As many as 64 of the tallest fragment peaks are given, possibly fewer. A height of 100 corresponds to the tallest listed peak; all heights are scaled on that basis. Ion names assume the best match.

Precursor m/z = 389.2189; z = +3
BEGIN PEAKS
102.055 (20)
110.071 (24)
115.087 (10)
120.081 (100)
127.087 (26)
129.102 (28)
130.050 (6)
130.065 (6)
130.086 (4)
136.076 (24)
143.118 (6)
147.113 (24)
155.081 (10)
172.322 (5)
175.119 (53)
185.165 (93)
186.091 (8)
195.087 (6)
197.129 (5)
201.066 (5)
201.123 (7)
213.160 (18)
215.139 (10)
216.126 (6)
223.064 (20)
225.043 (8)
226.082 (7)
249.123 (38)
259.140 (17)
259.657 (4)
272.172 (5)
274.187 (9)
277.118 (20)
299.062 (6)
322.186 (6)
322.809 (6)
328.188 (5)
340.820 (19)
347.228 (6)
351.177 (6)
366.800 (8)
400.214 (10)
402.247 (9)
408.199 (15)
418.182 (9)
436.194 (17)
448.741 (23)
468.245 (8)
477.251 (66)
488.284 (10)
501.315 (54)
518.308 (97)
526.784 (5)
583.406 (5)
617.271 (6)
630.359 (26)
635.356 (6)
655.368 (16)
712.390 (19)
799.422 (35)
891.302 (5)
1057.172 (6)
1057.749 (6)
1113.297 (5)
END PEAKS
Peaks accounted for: y_1 = 175.119 | y_2 = 322.186 | y_4 = 518.308 | y_4²⁺ = 259.657 | y_5 = 655.368 | y_5²⁺ = 328.188 | y_6 = 712.390 | y_7 = 799.422 | y_7²⁺ = 400.214 | y_8²⁺ = 448.741 | y_9²⁺ = 477.251 | y_10²⁺ = 526.784 | b_2 = 213.160 | y_9-H2O²⁺ = 468.245 | a_2 = 185.165 | GP-CO internal = 127.087 | GP internal = 155.081 | GH internal = 195.087 | PV internal = 197.129 | imm(H) = 110.071 | imm(F) = 120.081
Sequence: LVGPSGHPVFR (high)
Chemical formula: C54H84N16O13
Calculated mass: 1164.6404 Da
Explained intensity: 55%
Bond coverage: 9 of 10
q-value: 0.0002
Protein: Universal stress protein Rv2624c (Rv2624c, P9WFD5)
Protein's organism: Mycobacterium tuberculosis
Neutral mass: 1164.635 Da
Stretches of unproven order: P8-V9

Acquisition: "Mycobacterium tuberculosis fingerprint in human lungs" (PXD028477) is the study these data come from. Species in the dataset: Homo sapiens and Mycobacterium tuberculosis H37Rv. Conditions of this sample: material: exhaled breath condensate; extract: total protein, trypsin digest. Digested with trypsin. Data acquired on Q Exactive HF-X.